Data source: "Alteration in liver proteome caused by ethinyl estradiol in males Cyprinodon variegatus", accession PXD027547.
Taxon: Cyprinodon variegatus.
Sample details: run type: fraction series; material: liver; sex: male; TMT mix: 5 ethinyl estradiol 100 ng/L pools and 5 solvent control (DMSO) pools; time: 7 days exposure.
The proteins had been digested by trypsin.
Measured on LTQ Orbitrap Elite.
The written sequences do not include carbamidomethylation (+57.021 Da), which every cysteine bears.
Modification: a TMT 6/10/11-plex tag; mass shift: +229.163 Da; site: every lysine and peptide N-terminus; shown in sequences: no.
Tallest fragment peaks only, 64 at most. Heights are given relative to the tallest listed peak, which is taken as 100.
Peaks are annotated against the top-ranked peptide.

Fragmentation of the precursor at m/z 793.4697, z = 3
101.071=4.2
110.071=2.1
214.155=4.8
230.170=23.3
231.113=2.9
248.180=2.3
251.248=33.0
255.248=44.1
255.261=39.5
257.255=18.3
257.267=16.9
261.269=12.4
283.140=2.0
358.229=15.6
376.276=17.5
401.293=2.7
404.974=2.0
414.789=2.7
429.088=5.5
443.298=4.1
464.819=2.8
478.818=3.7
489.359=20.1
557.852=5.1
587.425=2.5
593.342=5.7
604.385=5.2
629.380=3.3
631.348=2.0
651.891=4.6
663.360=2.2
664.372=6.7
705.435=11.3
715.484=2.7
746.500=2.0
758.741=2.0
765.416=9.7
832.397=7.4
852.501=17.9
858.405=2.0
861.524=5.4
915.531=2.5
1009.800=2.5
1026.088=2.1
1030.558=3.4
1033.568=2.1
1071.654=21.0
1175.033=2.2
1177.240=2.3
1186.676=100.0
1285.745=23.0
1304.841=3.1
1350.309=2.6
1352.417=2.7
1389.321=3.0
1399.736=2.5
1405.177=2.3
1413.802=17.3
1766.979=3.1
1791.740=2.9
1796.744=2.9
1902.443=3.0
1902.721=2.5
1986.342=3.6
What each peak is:
376.276,y1
489.359,y2
604.385,y3
705.435,y4
852.501,y5
587.425,b1
715.484,b2
414.789,b3++
443.298,b4++
478.818,b5++
1071.654,b6
1186.676,b7
1285.745,b8
1413.802,b9
101.071,imm. Q
230.170,intact tag
Assignment: KQIGADDVQIFTDIK (high)
Mods: only the fixed ones
Calculated mass: 2377.3825 Da
Error: +2.0 ppm
Intensity explained: 47%
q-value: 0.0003
Observed mass: 2377.387 Da
Residues whose order the peaks leave open: none